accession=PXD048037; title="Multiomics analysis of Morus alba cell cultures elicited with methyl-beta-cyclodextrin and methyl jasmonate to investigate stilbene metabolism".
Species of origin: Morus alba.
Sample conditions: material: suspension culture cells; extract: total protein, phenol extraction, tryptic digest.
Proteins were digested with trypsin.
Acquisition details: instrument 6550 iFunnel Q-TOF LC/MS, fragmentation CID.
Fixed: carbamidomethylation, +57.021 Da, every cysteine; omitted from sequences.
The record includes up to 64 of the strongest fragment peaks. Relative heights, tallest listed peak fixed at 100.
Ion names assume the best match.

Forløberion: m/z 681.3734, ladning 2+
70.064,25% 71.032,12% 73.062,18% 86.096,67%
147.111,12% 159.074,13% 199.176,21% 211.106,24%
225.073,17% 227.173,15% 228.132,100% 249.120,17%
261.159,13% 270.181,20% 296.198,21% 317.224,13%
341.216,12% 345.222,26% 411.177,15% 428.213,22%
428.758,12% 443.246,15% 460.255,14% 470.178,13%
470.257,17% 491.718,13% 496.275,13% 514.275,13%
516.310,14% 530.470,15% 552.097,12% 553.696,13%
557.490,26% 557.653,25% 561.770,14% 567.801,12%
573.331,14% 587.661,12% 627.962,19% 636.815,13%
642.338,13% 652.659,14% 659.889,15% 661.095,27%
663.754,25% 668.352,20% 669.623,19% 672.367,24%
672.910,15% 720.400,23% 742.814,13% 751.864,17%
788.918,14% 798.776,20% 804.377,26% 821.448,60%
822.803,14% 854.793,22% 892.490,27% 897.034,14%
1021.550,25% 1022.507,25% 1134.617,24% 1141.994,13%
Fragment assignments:
  345.222 y(3)
  460.255 y(4)
  573.331 y(5)
  720.400 y(6)
  821.448 y(7)
  892.490 y(8)
  1134.617 y(10)
  567.801 y(10)++
  228.132 b(2)
  341.216 b(3)
  470.257 b(4)
  642.338 b(6)
  211.106 b(2)-NH3
  672.367 precursor-H2O++
  428.213 NIEA internal
  86.096 imm. L/I
Shortlist:
1) LNIEATFLDGLR [secure, 99%]
Modifications: none
Elemental formula: C61H100N16O19
Calculated monoisotopic mass: 1360.7351 Da
Intensity explained: 37%
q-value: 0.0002
Source protein: acetylglutamate kinase (L484_014915, W9QZE4)
Protein positions: 144-155
Observed mass: 1360.732 Da
Stretches of unproven order: L1-N2, G10-R12